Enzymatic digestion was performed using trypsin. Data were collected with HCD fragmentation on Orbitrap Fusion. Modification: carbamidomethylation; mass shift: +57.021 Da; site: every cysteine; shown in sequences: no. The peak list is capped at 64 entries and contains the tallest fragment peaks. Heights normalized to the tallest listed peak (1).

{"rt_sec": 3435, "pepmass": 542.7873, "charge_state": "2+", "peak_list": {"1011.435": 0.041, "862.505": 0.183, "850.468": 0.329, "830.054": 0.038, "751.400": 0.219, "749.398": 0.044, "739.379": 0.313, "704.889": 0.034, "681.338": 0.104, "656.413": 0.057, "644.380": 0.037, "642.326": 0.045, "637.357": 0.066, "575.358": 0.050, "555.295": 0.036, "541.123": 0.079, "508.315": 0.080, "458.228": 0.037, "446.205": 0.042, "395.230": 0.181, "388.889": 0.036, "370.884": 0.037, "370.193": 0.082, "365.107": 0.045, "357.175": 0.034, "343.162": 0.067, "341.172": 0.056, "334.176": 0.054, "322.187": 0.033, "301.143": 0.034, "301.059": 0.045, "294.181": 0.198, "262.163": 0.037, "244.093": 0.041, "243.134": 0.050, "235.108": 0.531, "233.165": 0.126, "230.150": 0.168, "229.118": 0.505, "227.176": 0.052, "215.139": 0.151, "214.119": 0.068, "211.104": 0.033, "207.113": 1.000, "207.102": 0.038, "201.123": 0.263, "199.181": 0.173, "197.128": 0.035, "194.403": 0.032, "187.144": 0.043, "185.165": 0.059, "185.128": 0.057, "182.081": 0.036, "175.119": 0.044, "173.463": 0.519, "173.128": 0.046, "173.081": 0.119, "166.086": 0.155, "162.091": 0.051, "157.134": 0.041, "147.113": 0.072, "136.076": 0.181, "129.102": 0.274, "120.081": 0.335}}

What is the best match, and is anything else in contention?
SFVNEITKF - 99%

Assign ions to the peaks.
imm F (120.081); y1 (166.086); a2 (207.113); b2 (235.108); y2 (294.181); b3 (334.176); internal-VNE (343.162); internal-NEI (357.175); y3 (395.230); internal-NEIT (458.228); y4 (508.315); y5 (637.357); y6 (751.400); y7 (850.468)

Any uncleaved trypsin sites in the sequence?
1: after K8.